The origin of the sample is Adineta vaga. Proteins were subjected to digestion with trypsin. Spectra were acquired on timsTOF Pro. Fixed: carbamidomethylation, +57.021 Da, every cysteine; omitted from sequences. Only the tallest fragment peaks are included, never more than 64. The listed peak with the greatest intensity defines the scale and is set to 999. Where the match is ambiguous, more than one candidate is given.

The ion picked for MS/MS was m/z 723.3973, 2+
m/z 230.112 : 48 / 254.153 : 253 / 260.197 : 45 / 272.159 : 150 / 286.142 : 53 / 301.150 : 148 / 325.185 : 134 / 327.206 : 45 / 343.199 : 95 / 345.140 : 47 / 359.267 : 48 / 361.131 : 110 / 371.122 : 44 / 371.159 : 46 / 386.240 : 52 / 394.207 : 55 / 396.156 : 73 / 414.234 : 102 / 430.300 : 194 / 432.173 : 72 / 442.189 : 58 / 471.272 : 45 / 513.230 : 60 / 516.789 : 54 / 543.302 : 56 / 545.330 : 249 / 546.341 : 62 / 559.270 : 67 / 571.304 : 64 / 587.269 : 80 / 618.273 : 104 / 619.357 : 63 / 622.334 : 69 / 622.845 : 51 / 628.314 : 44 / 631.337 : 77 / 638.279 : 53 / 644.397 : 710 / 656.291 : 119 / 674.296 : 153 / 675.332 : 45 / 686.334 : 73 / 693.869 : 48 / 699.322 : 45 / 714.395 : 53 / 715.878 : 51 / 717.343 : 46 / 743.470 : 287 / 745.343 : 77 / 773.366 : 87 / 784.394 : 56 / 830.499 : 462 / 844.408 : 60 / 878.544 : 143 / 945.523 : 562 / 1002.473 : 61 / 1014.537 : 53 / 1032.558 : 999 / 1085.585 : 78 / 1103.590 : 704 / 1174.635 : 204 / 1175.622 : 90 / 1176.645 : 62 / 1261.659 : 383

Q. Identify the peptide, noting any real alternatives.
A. AISAASDSVVDAVIK, 99%

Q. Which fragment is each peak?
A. 1032.56 (y10); 644.40 (y6); 1103.59 (y11); 945.52 (y9); 830.50 (y8); 1261.66 (y13); 743.47 (y7); 254.15 (b3-H2O); 545.33 (y5); 1174.64 (y12); 430.30 (y4); 272.16 (b3); 325.19 (b4-H2O); 414.23 (b5); 343.20 (b4); 1085.59 (y11-H2O); 631.34 (y13(2+)); 622.33 (y13-H2O(2+)); 784.39 (b9-H2O); 543.30 (y11-H2O(2+)); 516.79 (y10(2+)); 714.40 (prec-H2O(2+)); 1014.54 (y10-H2O); 286.14 (VDA internal); 386.24 (a5); 359.27 (y3); 230.11 (SAA internal); 345.14 (AASD internal); 260.20 (y2)

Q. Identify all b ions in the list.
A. b3, b4 and b5.

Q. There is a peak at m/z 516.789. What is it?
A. The ion y10(2+) accounts for m/z 516.789: the last 10 residues (SDSVVDAVIK), charge 2+.

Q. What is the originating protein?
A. Calnexin (EDS130_LOCUS21653, A0A814RDM0, Adineta ricciae), residues 461 to 475; it is shared, with other genes numbering 1.

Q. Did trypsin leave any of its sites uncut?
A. No.